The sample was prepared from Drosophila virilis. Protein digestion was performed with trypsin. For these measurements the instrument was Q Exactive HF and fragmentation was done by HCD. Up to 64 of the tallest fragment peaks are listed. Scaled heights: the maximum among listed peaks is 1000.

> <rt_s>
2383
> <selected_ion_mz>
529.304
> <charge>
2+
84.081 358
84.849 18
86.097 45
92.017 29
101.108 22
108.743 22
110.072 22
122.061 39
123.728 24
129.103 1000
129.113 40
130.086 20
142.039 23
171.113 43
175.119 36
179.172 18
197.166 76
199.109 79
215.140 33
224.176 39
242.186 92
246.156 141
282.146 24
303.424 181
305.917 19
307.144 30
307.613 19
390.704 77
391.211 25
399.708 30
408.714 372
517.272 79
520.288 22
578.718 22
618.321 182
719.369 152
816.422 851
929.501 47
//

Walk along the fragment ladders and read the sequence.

In neutral form, the 2+ precursor at m/z 529.304 has a mass of 1056.593 Da.

Beginning at water plus a proton (19.018), read the y ions from the C-terminus:
y1 175.119: +156.101 = R
y2 246.156: +71.037 = A
y(n) 517.272: +271.116 = possibly D + R (order not shown)
y(n) 618.321: +101.049 = T
y(n) 719.369: +101.048 = T
y(n) 816.422: +97.053 = P
y(n) 929.501: +113.079 = L/I
Step from the last y ion to MH+: 128.10 = K

What the steps support is KLPTT(271.116 Da)AR; they leave the rest open. Leu and Ile weigh the same, so both are written L.

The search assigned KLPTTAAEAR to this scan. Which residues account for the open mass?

AAE accounts for the 271.116 gap (calc. 271.117).
Whole peptide: calculated 1056.593 Da, measured 1056.593.

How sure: 99%
Annotated peaks: 84.081 immonium K-NH3, 86.097 immonium L/I, 101.108 a1, 129.113 immonium R, 171.113 PT-CO internal, 175.119 y1, 199.109 PT internal, 224.176 b2-H2O, 242.186 b2, 246.156 y2, 399.708 y8-H2O++, 408.714 y8++, 517.272 y5, 618.321 y6, 719.369 y7, 816.422 y8, 929.501 y9